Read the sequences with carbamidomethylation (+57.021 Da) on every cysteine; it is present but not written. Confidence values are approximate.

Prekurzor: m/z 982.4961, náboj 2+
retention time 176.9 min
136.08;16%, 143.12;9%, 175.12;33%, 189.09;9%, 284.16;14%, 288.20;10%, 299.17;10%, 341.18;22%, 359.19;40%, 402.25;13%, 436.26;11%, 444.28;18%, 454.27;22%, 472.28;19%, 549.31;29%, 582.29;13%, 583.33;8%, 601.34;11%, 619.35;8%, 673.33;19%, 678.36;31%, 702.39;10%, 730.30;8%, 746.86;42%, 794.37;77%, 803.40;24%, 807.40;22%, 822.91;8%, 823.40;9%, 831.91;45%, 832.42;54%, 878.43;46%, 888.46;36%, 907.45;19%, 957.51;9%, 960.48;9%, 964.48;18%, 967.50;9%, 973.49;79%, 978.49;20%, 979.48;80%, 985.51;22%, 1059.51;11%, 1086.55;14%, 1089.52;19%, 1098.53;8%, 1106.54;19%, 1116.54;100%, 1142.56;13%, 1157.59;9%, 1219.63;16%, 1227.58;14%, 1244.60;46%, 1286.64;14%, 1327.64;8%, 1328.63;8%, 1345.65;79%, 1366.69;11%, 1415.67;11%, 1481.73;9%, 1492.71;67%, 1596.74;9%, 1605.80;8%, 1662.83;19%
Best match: STIGLFTQHTAEEFNIR
Match confidence: 99%
Mods: none; Formula: C87H134N24O28; Calculated monoisotopic mass: 1962.9799 Da; Precursor error: -1.2 ppm; Share of listed intensity explained: 78%; Cleavages seen: 15 of 16
Peak assignments:
mz,ion
175.12,y1
288.20,y2
402.25,y3
549.31,y4
678.36,y5
807.40,y6
878.43,y7
979.48,y8
1116.54,y9
1244.60,y10
1345.65,y11
673.33,y11(2+)
1492.71,y12
746.86,y12(2+)
1605.80,y13
803.40,y13(2+)
1662.83,y14
831.91,y14(2+)
888.46,y15(2+)
189.09,b2
359.19,b4
472.28,b5
619.35,b6
985.51,b9
1086.55,b10
1157.59,b11
1286.64,b12
1415.67,b13
1098.53,y9-H2O
1227.58,y10-NH3
1327.64,y11-H2O
822.91,y14-H2O(2+)
823.40,y14-NH3(2+)
284.16,b3-H2O
341.18,b4-H2O
454.27,b5-H2O
601.34,b6-H2O
967.50,b9-H2O
444.28,a5
957.51,a9
973.49,precursor-H2O(2+)
832.42,y14(2+) M+1
1328.63,y11-H2O M+1
Likely co-fragmented peptide: LANADDFIQALPDGYNTK [z=2] - b3 299.17, y5 582.29, y7 794.37, y8 907.45, y9 978.49, b10 1059.51, y10 1106.54, y11 1219.63, y12 1366.69, y13 1481.73, y14 1596.74

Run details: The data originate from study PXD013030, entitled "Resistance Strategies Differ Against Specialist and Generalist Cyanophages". Recorded for this sample: organism: Synechococcus; treatment: cyanophage infection. The protease used was trypsin. Mass spectrometer Q Exactive, fragmentation HCD.